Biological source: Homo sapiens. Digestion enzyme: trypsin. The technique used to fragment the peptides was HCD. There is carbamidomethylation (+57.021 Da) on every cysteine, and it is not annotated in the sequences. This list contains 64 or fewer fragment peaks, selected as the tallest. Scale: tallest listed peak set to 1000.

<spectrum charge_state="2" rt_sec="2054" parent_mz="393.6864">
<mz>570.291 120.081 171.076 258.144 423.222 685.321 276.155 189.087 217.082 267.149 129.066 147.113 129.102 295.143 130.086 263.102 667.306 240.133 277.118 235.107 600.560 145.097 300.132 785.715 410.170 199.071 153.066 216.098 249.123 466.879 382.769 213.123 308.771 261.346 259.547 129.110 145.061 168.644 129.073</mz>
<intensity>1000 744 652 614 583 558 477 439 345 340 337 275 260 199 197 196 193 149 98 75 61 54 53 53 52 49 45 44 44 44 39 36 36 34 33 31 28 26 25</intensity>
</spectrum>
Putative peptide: TN(deam)FFEK [secure]
Modified residues: deamidation on N2 | Calculated mass: 785.3596 Da | Mass error: -1.7 ppm | Bond coverage: 5 of 5 | Measured neutral mass: 785.358 Da
Marked peaks: 147.113 y1, 276.155 y2, 423.222 y3, 570.291 y4, 685.321 y5, 217.082 b2, 129.102 y1-H2O, 130.086 y1-NH3, 258.144 y2-H2O, 667.306 y5-H2O, 199.071 b2-H2O, 189.087 a2, 235.107 internal N(deam)F-CO, 249.123 internal FE-CO, 263.102 internal N(deam)F, 267.149 internal FF-CO, 277.118 internal FE, 295.143 internal FF, 410.170 internal N(deam)FF, 120.081 imm(F)